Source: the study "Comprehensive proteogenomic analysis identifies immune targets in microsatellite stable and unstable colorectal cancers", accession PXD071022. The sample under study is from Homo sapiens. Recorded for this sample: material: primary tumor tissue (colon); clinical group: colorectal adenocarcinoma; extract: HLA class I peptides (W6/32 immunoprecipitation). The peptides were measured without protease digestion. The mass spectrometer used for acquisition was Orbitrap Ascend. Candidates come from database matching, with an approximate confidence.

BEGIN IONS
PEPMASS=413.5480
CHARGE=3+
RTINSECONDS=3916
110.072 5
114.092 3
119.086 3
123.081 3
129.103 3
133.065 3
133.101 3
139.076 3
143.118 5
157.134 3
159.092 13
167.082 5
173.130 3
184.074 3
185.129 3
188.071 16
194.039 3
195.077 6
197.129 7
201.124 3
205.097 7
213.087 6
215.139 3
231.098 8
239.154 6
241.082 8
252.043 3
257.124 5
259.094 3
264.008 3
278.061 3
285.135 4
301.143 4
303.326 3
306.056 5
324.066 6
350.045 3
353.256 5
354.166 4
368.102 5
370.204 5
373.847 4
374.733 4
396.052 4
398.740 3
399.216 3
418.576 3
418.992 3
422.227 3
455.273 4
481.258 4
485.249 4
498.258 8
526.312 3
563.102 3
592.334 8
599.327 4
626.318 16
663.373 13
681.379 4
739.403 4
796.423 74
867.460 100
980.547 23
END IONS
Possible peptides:
- EELAGLQRHW (confident)
PTMs: none
Molecular formula: C55H83N17O16
Precursor error: +1.5 ppm
Intensity explained: 59%
Backbone bonds with an ion: 7 of 9
Observed mass: 1237.622 Da
Residues the ladder does not order: R8-H9
Fragment annotation: y7 = 867.46, y6 = 796.42, y8 = 980.55, y4 = 626.32, Imm-W = 159.09, b2-H2O = 241.08, a2 = 231.10, y3 = 498.26, y1 = 205.10, Imm-H = 110.07, y5^2+ = 370.20, y5 = 739.40, internal-GLQR = 455.27, b3-H2O = 354.17, b2 = 259.09, internal-LA-CO = 157.13, internal-QRH = 422.23, internal-LA = 185.13